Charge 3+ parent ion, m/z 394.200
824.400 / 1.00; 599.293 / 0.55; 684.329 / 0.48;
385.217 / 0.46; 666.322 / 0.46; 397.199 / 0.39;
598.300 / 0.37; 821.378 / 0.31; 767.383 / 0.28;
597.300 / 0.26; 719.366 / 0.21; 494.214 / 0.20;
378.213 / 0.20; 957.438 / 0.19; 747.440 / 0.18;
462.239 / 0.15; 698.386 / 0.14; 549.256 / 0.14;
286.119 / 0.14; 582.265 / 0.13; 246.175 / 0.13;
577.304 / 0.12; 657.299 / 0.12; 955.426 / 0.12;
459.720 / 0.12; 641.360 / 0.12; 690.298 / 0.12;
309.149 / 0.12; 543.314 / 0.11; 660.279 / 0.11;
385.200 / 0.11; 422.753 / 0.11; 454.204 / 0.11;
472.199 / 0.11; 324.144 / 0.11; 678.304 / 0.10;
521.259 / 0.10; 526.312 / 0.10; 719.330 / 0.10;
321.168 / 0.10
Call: KPMGPAHWEK 99%
Intensity explained: 30%; Cleavages seen: 5 of 9; From protein: Protein FAM98A (FAM98A, Q8NCA5); Residues: 194-203; Residues the ladder does not order: K1-P2, P5-A6, W8-K10
Interpreted peaks:
462.239 → y3
599.293 → y4
767.383 → y6
824.400 → y7
955.426 → y8
719.366 → b7
582.265 → y4-NH3
286.119 → internal PMG

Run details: Species of origin: Homo sapiens. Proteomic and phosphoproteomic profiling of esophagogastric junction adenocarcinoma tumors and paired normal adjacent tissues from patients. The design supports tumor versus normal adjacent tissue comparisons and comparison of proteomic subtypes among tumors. Sample conditions: material: esophagogastric junction tissue. The digestion used trypsin. The instrument was autoflex.